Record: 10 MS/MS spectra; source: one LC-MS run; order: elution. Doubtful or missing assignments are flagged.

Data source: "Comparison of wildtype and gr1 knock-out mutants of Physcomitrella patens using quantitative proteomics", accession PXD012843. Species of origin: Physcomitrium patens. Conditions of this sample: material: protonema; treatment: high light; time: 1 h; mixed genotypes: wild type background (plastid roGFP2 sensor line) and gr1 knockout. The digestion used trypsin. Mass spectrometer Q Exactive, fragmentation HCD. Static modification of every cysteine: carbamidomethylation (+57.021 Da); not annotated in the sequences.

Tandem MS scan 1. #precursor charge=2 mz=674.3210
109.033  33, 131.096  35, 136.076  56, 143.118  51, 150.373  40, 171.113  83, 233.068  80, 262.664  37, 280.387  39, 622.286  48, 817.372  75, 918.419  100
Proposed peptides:
#1 VAAGMTGEDIGGNR [0.60]
#2 none of these [0.40]
Assigned peaks: {"a2": 143.118, "b2": 171.113, "y8": 817.372, "y9": 918.419}

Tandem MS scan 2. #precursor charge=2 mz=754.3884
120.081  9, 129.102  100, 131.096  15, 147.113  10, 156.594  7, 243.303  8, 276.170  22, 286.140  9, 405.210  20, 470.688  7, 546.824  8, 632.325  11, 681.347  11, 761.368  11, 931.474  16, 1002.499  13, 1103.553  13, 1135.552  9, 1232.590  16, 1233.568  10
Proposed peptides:
#1 FKETAGIEAEDVAK [0.99]
Error: +3.8 ppm
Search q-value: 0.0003
Species: Physcomitrium patens
Assigned peaks: {"F immonium": 120.081, "y1-H2O": 129.102, "y1": 147.113, "b2": 276.170, "internal-DVA": 286.140, "b3": 405.210, "y6": 632.325, "y7": 761.368, "y9": 931.474, "y10": 1002.499, "y11": 1103.553, "y12": 1232.590}

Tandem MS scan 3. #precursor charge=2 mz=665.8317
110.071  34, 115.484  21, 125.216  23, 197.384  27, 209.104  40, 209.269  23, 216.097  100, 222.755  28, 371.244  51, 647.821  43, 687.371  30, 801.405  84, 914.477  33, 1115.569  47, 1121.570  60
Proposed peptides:
#1 SQSNIDDVTPVR [0.90]
Error: -2.7 ppm
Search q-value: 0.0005
Species: Physcomitrium patens
Assigned peaks: {"b2": 216.097, "y3": 371.244, "y7": 801.405, "y8": 914.477, "y10": 1115.569}

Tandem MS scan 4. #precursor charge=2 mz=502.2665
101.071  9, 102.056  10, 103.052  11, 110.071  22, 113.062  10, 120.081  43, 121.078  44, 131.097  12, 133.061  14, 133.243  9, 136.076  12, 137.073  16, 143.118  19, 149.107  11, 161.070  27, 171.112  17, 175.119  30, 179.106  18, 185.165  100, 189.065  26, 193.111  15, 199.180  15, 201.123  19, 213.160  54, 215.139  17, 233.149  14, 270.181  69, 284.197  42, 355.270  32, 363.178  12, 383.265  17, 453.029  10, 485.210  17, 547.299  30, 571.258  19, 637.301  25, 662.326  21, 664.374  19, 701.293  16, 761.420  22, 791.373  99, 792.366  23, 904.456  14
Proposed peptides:
#1 VLEDMQLR [0.99]
Error: +1.6 ppm
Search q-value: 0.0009
Assigned peaks: {"Q immonium": 101.071, "E immonium": 102.056, "y1": 175.119, "a2": 185.165, "b2": 213.160, "y4": 547.299, "y5": 662.326, "y6": 791.373, "y7": 904.456}

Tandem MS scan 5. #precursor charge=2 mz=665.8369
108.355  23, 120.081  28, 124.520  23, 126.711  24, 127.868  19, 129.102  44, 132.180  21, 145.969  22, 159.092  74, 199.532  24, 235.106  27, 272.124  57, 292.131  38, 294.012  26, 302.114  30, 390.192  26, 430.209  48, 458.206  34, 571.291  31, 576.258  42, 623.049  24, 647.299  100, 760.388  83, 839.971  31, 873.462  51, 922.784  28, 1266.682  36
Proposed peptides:
#1 VGDWIIAGENEK [0.99]
Error: +2.1 ppm
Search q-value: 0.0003
Species: Physcomitrium patens
Assigned peaks: {"a2": 129.102, "W immonium": 159.092, "b3": 272.124, "internal-DW": 302.114, "y3": 390.192, "a4": 430.209, "b4": 458.206, "b5": 571.291, "y5": 576.258, "y6": 647.299, "y7": 760.388, "y8": 873.462}

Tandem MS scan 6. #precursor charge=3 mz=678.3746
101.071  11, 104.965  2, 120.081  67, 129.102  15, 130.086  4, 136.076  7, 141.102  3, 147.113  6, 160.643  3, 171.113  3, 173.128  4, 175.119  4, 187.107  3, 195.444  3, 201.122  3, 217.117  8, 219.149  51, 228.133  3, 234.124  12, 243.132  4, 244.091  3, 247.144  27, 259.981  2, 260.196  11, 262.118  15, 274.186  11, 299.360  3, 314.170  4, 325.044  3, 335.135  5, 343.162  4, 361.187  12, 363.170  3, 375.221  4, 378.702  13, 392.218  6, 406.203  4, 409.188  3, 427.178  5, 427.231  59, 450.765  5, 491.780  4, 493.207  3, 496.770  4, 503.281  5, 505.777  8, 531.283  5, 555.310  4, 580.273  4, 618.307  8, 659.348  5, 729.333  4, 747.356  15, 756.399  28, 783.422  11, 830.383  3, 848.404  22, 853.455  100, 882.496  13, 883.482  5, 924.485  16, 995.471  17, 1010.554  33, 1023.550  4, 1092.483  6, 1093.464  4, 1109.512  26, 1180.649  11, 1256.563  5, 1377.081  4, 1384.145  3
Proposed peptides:
#1 KPLSIEDVQVAPPQAGEVR [0.99]
Error: +3.3 ppm
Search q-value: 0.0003
Species: Physcomitrium patens
Assigned peaks: {"Q immonium": 101.071, "internal-VA": 171.113, "internal-LS-CO": 173.128, "y1": 175.119, "internal-LS": 201.122, "internal-VQ": 228.133, "internal-IE": 243.132, "y2": 274.186, "internal-DVQ": 343.162, "y7²⁺": 378.702, "b7²⁺": 392.218, "y8²⁺": 427.231, "b9-H2O²⁺": 496.770, "y10-H2O²⁺": 503.281, "b9²⁺": 505.777, "y5": 531.283, "b10²⁺": 555.310, "internal-PPQAGE": 580.273, "y6": 659.348, "y7": 756.399, "b7": 783.422, "y8": 853.455, "b8": 882.496, "y9": 924.485, "b9": 1010.554, "y10": 1023.550, "b11": 1180.649}

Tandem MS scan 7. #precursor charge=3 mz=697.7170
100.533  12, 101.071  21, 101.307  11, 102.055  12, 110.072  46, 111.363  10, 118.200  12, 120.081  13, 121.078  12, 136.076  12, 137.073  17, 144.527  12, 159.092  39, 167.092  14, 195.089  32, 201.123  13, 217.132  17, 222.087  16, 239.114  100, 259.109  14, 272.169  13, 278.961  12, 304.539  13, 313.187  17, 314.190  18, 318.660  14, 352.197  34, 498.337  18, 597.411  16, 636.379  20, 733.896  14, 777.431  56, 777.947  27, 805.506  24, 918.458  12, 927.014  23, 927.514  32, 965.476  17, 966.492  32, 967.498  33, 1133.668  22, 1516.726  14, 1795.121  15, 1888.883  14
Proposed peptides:
#1 THLADPWHNTIAHVIIPR [0.45]
#2 THLADPWHNTIAHVLIPR [0.45]
The I/L forms fit the peaks equally well.
Assigned peaks for the leading candidate: {"H immonium": 110.072, "W immonium": 159.092, "b2": 239.114, "y2": 272.169, "b3": 352.197, "y4": 498.337, "y5": 597.411, "y13²⁺": 777.431, "y7": 805.506, "y16²⁺": 927.014, "y16²⁺ M+1": 927.514, "y10": 1133.668}

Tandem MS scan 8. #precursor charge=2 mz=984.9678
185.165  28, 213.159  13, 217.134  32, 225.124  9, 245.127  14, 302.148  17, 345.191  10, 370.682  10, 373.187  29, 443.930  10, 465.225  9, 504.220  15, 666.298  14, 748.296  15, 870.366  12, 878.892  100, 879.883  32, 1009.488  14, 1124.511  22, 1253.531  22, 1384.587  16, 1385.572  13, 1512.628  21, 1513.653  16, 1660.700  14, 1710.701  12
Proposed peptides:
#1 VIPFGAMEDTLENSGSSSK [0.90]
Error: +3.3 ppm
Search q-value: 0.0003
Species: Physcomitrium patens
Assigned peaks: {"a2": 185.165, "b2": 213.159, "internal-PF-CO": 217.134, "internal-PF": 245.127, "internal-PFG": 302.148, "internal-PFGA": 373.187, "y5": 465.225, "y7": 666.298, "y17-NH3²⁺": 870.366, "y17²⁺": 878.892, "y10": 1009.488, "y11": 1124.511, "y12": 1253.531, "y13": 1384.587, "y15": 1512.628}

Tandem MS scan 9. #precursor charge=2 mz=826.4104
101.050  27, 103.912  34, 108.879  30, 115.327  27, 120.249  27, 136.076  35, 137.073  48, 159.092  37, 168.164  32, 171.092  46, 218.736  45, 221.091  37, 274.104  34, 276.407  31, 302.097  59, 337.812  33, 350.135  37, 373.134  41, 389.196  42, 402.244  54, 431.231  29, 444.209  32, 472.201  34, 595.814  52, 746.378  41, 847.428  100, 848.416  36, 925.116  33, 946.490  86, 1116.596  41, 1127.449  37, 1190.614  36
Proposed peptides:
#1 YGEWGLVTGATDGIGR [0.90]
Error: +3.7 ppm
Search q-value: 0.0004
Species: Physcomitrium patens
Assigned peaks: {"Y immonium": 136.076, "W immonium": 159.092, "b2": 221.091, "internal-TDG": 274.104, "b3": 350.135, "y4": 402.244, "y8": 746.378, "y9": 847.428, "y10": 946.490, "y12": 1116.596}

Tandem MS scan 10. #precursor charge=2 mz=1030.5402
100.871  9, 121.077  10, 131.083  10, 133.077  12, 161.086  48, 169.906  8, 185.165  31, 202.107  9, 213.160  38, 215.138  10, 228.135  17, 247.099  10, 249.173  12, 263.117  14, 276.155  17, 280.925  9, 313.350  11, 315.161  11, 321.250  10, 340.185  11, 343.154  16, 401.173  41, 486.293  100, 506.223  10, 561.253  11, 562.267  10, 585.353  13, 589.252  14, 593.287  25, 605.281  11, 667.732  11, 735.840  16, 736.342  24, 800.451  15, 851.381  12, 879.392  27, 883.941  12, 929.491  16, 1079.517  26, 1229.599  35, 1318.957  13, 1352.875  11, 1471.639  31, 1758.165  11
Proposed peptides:
#1 VLLSGDFVNWESQVPLEK [0.90]
Error: +1.6 ppm
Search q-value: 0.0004
Species: Physcomitrium patens
Assigned peaks: {"a2": 185.165, "b2": 213.160, "y2": 276.155, "internal-PLE": 340.185, "y4": 486.293, "y5": 585.353, "y7": 800.451, "y8": 929.491, "y10": 1229.599}